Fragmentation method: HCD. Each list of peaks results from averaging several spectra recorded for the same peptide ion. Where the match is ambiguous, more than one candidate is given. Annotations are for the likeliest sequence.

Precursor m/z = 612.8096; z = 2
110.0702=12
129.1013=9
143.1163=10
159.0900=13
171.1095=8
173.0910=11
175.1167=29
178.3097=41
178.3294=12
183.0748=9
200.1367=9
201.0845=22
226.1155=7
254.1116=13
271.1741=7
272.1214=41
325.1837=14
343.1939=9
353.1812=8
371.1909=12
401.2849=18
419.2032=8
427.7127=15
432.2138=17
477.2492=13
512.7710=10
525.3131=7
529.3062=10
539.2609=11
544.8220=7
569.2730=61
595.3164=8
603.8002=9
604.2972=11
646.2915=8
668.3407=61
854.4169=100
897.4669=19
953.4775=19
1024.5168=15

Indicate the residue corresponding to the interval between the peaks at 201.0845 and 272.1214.
The match is alanine (A): gap 71.0369, residue mass 71.0371.

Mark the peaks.
175.1167 y1, 432.2138 y3, 569.2730 y4, 668.3407 y5, 854.4169 y6, 427.7127 y6²⁺, 953.4775 y7, 477.2492 y7²⁺, 1024.5168 y8, 512.7710 y8²⁺, 201.0845 b2, 272.1214 b3, 371.1909 b4, 419.2032 y6-NH3²⁺, 183.0748 b2-H2O, 254.1116 b3-H2O, 353.1812 b4-H2O, 539.2609 b5-H2O, 173.0910 a2, 343.1939 a4, 603.8002 precursor-H2O²⁺, 604.2972 precursor-NH3²⁺, 143.1163 int. AV-CO, 171.1095 int. AV, 110.0702 imm(H), 159.0900 imm(W)

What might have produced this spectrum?
EAAVWVHQER
Chance of being right: 99%

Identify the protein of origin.
Nitrate/nitrite response regulator protein NarL (narL, P0AF28), residues 205 to 214.

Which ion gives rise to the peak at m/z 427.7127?
The signal at m/z 427.7127 corresponds to y6²⁺, namely the last 6 residues (WVHQER), charge 2+.